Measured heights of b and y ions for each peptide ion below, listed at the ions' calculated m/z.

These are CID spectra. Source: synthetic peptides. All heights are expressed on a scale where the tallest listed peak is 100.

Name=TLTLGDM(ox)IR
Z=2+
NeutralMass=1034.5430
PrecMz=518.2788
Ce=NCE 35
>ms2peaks
[861.439] 6 b8
[821.419] 100 y7
[748.355] 3 b7
[720.371] 31 y6
[607.287] 81 y5
[601.319] 3 b6
[550.265] 14 y4
[486.292] 9 b5
[467.755] 3 y8++
[435.238] 5 y3
[429.271] 16 b4
[411.213] 76 y7++
[360.689] 9 y6++
[316.187] 15 b3
[304.147] 1 y5++
[288.203] 8 y2
[215.139] 27 b2
[175.119] 7 y1
//

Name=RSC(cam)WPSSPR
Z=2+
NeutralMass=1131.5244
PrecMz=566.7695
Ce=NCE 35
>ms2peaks
[976.431] 75 y8
[958.420] 33 b8
[889.398] 25 y7
[861.367] 92 b7
[774.335] 42 b6
[729.368] 42 y6
[687.303] 17 b5
[590.250] 58 b4
[543.289] 100 y5
[488.719] 25 y8++
[479.714] 8 b8++
[446.236] 8 y4
[445.203] 8 y7++
[404.171] 25 b3
[387.671] 17 b6++
[359.204] 25 y3
[272.172] 25 y2
[175.119] 33 y1
//

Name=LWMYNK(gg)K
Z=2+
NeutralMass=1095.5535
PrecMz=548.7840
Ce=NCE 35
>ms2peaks
[983.477] 3 y6
[950.455] 2 b6
[797.397] 100 y5
[708.317] 3 b5
[666.357] 35 y4
[594.274] 2 b4
[503.294] 12 y3
[492.242] 28 y6++
[475.731] 1 b6++
[431.211] 7 b3
[399.202] 3 y5++
[389.251] 3 y2
[300.171] 49 b2
//

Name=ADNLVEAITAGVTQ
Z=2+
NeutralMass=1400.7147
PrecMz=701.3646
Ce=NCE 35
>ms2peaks
[1255.653] 5 b13
[1154.605] 9 b12
[1055.537] 3 b11
[998.515] 14 b10
[988.531] 3 y10
[927.478] 9 b9
[889.463] 15 y9
[826.430] 89 b8
[760.420] 18 y8
[713.346] 7 b7
[689.383] 19 y7
[642.309] 16 b6
[576.299] 100 y6
[513.267] 8 b5
[475.251] 6 y5
[414.198] 2 b4
[404.214] 8 y4
[248.124] 6 y2
//

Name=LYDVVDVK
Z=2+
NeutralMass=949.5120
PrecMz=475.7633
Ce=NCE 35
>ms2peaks
[837.435] 9 y7
[804.414] 1 b7
[705.345] 4 b6
[674.372] 100 y6
[590.318] 3 b5
[559.345] 11 y5
[491.250] 5 b4
[460.277] 12 y4
[419.221] 13 y7++
[392.182] 11 b3
[361.208] 5 y3
[277.155] 28 b2
[246.181] 4 y2
//

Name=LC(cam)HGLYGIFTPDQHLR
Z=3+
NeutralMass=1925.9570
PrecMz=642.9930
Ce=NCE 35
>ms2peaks
[1162.571] 9 b10
[1061.524] 14 b9
[1013.516] 15 y8
[914.455] 30 b8
[907.444] 4 y15++
[876.930] 5 b15++
[866.448] 30 y7
[827.428] 70 y14++
[820.388] 7 b14++
[801.371] 20 b7
[765.400] 100 y6
[758.899] 34 y13++
[751.858] 4 b13++
[744.350] 5 b6
[730.388] 4 y12++
[687.829] 4 b12++
[673.846] 7 y11++
[668.347] 9 y5
[630.316] 7 b11++
[592.315] 14 y10++
[581.286] 26 b5
[563.804] 8 y9++
[553.320] 16 y4
[531.266] 14 b9++
[507.262] 23 y8++
[468.202] 4 b4
[457.731] 9 b8++
[433.728] 35 y7++
[425.262] 7 y3
[411.181] 9 b3
[401.189] 5 b7++
[383.204] 45 y6++
[372.679] 3 b6++
[288.203] 5 y2
[277.164] 4 y4++
[274.122] 9 b2
[213.135] 3 y3++
//